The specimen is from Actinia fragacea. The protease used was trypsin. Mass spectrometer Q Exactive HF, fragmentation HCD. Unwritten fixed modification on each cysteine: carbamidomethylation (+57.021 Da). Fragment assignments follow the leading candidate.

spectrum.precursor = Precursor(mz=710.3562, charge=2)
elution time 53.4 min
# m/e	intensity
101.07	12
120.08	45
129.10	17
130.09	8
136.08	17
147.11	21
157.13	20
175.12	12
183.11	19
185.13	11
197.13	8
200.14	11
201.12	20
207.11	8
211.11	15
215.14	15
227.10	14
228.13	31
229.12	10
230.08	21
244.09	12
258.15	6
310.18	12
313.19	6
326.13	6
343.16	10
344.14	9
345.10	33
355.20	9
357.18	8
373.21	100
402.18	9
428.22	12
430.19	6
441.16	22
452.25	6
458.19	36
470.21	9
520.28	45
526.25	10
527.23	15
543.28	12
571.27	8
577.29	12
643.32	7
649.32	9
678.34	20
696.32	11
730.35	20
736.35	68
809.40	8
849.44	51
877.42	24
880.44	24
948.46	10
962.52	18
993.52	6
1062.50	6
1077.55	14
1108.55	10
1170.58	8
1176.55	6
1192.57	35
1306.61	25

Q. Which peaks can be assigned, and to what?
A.
  147.11 y1 +K
  373.21 y3 +PE
  520.28 y4 +F
  649.32 y5 +E
  736.35 y6 +S
  849.44 y7 +I
  962.52 y8 +L
  1077.55 y9 +D
  1192.57 y10 +D
  1306.61 y11 +N
  228.13 b2 +IN
  343.16 b3 +D
  458.19 b4 +D
  571.27 b5 +L
  129.10 y1-H2O
  130.09 y1-NH3
  258.15 y2-H2O
  355.20 y3-H2O
  211.11 b2-NH3
  326.13 b3-NH3
  441.16 b4-NH3
  200.14 a2
  430.19 a4
  543.28 a5
  183.11 internal-IS-H2O
  201.12 internal-IS
  227.10 internal-PE
  229.12 internal-DL
  230.08 internal-ND
  344.14 internal-DDL
  345.10 internal-NDD
  120.08 immonium F

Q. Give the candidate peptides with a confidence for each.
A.
1) INDDLISEFPEK - 99%
Probable second peptide in the scan: ELNNAFSTFGYR (2+), giving y1 175.12, b3 357.18, y5 643.32, y6 730.35, y7 877.42, y8 948.46, y9 1062.50, y10 1176.55